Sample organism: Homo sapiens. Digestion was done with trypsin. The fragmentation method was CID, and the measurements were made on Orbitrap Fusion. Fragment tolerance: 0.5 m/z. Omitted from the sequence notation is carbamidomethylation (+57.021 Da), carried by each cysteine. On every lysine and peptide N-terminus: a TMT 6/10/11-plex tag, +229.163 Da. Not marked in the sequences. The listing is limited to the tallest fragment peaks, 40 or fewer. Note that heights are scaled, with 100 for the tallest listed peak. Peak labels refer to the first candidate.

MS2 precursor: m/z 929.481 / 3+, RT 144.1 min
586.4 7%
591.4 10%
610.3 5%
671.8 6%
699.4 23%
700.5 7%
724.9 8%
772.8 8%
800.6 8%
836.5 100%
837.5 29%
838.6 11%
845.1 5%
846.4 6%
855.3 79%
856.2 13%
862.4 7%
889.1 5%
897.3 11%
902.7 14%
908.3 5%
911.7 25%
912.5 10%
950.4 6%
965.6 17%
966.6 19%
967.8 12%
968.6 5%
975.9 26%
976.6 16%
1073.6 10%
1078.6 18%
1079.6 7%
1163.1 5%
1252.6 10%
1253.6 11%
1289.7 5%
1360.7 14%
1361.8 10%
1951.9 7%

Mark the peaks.
610.3 = y3 | 836.5 = y5 | 965.6 = y6 | 1078.6 = y7 | 586.4 = b3 | 699.4 = b4 | 800.6 = b5 | 1073.6 = b7 | 1289.7 = b9 | 1360.7 = b10 | 855.3 = b13++ | 911.7 = b14++ | 975.9 = b15++ | 671.8 = b10-H2O++ | 902.7 = b14-H2O++ | 700.5 = b4 M+1 | 837.5 = y5 M+1 | 1079.6 = y7 M+1 | 1361.8 = b10 M+1

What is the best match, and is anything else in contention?
QDLITCLDTASNFLEPEFSK, 0.99

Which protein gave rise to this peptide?
Discoidin, CUB and LCCL domain-containing protein 2 (DCBLD2, Q96PD2), residues 190 to 209.